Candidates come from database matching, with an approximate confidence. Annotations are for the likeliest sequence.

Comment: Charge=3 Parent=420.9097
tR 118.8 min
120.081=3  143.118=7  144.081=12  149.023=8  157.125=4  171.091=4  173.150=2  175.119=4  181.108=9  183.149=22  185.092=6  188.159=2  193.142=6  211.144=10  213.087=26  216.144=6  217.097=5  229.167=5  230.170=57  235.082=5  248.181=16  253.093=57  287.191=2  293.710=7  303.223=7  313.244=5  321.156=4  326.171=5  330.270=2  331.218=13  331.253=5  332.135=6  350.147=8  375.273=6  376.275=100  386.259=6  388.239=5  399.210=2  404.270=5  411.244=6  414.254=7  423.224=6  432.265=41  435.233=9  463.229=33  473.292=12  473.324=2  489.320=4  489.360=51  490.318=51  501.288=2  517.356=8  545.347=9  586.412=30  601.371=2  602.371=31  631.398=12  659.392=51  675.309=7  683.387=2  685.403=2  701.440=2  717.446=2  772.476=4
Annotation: 230.170 [intact tag], 235.082 [b(2)-H2O], 253.093 [b(2)], 293.710 [y(3)^2+], 326.171 [int. DPL], 332.135 [b(3)-H2O], 350.147 [b(3)], 376.275 [y(1)], 423.224 [int. DPLP], 435.233 [a(4)], 463.229 [b(4)], 489.360 [y(2)], 586.412 [y(3)], 675.309 [b(6)], 701.440 [y(4)]
Best candidate: HDPLPDPLK[+229.1629]
Confidence in the match: 0.99
Also possible: none found
Molecular formula: C55[13C]4H94N13[15N]O16 | Calculated monoisotopic mass: 1259.7077 Da | Precursor mass error: -0.3 ppm | Intensity explained: 45% | Protein's organism: Homo sapiens | Order not fixed by the main ion series: H1-D2

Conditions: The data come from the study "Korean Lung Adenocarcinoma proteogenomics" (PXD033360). The origin of the sample is Homo sapiens. Sample conditions: material: lung tissue; clinical group: never-smoker lung adenocarcinoma without EGFR or ALK alteration; extract: tryptic peptides, high-pH reversed-phase fraction, global proteome; fraction: 16. Proteolytic enzyme: trypsin. For these measurements the instrument was Q Exactive and fragmentation was done by HCD.